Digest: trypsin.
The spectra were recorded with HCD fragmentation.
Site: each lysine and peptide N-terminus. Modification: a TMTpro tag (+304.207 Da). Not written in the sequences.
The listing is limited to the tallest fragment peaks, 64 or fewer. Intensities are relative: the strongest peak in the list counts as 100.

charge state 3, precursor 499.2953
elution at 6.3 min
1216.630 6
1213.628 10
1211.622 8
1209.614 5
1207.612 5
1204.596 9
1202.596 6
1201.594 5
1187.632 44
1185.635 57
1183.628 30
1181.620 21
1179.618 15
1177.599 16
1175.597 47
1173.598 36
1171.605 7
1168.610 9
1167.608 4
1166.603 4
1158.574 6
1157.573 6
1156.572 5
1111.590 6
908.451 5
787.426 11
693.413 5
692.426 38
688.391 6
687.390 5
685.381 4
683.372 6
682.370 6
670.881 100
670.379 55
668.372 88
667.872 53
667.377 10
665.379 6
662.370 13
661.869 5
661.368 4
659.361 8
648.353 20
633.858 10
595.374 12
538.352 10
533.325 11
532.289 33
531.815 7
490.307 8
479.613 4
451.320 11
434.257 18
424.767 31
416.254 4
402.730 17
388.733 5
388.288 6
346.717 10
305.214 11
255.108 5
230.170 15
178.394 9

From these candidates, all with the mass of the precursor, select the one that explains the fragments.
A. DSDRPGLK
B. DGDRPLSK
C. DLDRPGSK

Which one? C, DLDRPGSK.

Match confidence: 0.99
What each peak is: 451.320: y1, 538.352: y2, 595.374: y3, 692.426: y4, 346.717: y4++, 424.767: y5++, 533.325: b2, 648.353: b3, 402.730: b4++, 416.254: y5-NH3++, 787.426: b4-NH3, 305.214: whole tag